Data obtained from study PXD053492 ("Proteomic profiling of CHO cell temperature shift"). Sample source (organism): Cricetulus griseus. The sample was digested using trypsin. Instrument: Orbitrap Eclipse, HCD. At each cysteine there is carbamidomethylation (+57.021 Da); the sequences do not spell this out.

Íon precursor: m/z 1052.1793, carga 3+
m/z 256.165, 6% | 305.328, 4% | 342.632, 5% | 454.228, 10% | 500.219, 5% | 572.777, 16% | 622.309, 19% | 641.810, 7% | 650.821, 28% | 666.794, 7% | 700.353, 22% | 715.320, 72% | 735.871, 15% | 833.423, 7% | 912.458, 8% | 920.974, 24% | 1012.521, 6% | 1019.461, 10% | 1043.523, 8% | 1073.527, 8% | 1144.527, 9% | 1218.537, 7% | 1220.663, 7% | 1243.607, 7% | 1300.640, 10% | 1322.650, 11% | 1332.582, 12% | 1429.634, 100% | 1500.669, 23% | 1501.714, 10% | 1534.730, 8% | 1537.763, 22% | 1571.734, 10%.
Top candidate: QNAVTDLTTEAVGVAIAAPPSEGEANAELCR [90%]
Error: -2.8 ppm
Share of listed intensity explained: 52%
Measured neutral mass: 3153.516 Da
Order not shown by the fragments: Q1-E10, V14-I16, P20-E22, G23-R31
Fragment ions: 256.17 int. VGV, 666.79 y12++, 715.32 y13++, 1019.46 y9, 1073.53 b10, 1144.53 b11, 1243.61 b12, 1300.64 b13, 1332.58 y12, 1429.63 y13, 1500.67 y14, 1571.73 y15